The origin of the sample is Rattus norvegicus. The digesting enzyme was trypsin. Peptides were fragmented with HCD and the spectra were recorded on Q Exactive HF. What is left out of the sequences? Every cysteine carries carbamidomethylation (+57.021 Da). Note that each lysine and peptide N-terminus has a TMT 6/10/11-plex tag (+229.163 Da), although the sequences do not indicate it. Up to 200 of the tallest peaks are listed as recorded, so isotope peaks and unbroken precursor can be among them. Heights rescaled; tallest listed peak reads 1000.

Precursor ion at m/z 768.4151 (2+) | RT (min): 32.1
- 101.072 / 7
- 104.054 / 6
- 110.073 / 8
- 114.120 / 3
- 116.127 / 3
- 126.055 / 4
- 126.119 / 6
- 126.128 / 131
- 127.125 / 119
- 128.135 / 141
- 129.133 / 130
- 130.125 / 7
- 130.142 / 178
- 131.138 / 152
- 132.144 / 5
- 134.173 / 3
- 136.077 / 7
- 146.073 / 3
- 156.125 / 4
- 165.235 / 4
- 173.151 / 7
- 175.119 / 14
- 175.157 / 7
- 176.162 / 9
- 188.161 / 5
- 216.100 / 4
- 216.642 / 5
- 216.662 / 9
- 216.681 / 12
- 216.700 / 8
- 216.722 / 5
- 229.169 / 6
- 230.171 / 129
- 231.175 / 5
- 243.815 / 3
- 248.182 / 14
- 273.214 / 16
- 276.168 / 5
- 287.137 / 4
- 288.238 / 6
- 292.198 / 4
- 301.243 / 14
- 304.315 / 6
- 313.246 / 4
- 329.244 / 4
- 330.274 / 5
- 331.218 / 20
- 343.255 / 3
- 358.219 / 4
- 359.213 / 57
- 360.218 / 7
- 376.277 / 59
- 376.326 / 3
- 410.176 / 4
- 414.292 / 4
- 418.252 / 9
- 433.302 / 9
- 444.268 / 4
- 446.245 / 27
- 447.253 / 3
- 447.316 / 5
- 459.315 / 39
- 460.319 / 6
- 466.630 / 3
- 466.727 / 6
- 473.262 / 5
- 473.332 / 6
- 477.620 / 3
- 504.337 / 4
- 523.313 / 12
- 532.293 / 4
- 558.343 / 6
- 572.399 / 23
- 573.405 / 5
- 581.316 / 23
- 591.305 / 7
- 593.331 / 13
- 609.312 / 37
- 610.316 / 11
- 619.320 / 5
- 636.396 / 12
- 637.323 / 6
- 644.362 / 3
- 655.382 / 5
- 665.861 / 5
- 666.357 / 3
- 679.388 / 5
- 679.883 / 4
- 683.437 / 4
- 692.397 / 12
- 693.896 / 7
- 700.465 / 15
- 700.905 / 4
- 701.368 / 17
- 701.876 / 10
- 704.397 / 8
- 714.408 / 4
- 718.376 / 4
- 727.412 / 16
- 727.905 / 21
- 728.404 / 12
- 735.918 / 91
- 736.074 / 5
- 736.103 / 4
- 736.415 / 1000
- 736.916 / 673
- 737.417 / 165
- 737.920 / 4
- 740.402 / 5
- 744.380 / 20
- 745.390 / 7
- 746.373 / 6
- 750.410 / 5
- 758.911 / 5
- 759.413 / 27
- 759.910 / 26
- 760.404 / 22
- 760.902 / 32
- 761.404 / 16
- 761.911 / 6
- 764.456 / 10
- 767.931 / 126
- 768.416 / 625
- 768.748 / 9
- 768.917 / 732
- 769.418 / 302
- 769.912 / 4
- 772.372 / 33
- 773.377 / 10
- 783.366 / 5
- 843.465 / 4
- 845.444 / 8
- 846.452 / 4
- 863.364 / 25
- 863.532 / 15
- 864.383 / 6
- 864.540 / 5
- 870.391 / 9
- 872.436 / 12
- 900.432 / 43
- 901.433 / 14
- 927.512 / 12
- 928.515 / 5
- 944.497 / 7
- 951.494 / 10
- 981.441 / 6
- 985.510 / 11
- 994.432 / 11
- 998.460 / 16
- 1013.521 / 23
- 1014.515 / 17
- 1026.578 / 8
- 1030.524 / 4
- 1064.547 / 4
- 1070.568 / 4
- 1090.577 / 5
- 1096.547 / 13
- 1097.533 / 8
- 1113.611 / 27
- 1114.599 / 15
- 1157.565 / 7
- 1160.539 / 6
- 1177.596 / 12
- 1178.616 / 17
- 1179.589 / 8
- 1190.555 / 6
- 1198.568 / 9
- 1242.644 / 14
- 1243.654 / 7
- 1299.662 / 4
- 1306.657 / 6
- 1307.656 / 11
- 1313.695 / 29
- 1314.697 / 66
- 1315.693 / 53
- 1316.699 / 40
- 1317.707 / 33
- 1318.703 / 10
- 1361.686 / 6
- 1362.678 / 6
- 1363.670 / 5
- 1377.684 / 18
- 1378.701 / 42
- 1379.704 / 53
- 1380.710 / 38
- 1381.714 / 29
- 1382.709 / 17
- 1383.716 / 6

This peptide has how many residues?
Number of residues: 8.

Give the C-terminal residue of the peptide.
Lysine (K)

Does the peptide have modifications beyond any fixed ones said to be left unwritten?
Yes, it carries oxidation on M7.

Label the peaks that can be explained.
376.277 [y1+] | 523.313 [y2+] | 636.396 [y3+] | 764.456 [y4+] | 927.512 [y5+] | 1090.577 [y6+] | 359.213 [b1+] | 446.245 [b2+] | 609.312 [b3+] | 772.372 [b4+] | 900.432 [b5+] | 1013.521 [b6+] | 1160.539 [b7+] | 459.315 [y2-CH4SO+] | 572.399 [y3-CH4SO+] | 1026.578 [y6-CH4SO+] | 1113.611 [y7-CH4SO+] | 591.305 [b3-H2O+] | 1096.547 [b7-CH4SO+] | 331.218 [a1+] | 418.252 [a2+] | 581.316 [a3+] | 744.380 [a4+] | 872.436 [a5+] | 736.415 [prec-CH4SO++] | 759.413 [prec-H2O++] | 768.416 [prec++] | 101.072 [imm(Q)] | 104.054 [imm(M)] | 136.077 [imm(Y)] | 230.171 [cleaved tag] | 126.119 [tag reporter] | 126.128 [tag reporter] | 127.125 [tag reporter] | 128.135 [tag reporter] | 129.133 [tag reporter] | 130.142 [tag reporter] | 131.138 [tag reporter] | 132.144 [tag reporter 13C] | 231.175 [cleaved tag 13C] | 360.218 [b1+ 13C] | 447.253 [b2+ 13C] | 460.319 [y2-CH4SO+ 13C] | 573.405 [y3-CH4SO+ 13C] | 610.316 [b3+ 13C] | 736.916 [prec-CH4SO++ 13C] | 737.417 [prec-CH4SO++ 13C2] | 737.920 [prec-CH4SO++ 13C3] | 759.910 [prec-H2O++ 13C] | 768.917 [prec++ 13C] | 769.418 [prec++ 13C2] | 773.377 [b4+ 13C] | 901.433 [b5+ 13C] | 928.515 [y5+ 13C]

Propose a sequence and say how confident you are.
ESYYQLM(+15.99)K
Assignment confidence: 99%
Probable co-eluting peptide: SSQSEDMLTVQSYNTETR/3 at m/z 769.04, with 175.119 [y1+] | 276.168 [y2+] | 532.293 [b3+] | 783.366 [y6+] | 870.391 [y7+] | 994.432 [b7+] | 998.460 [y8+] | 1198.568 [y10+]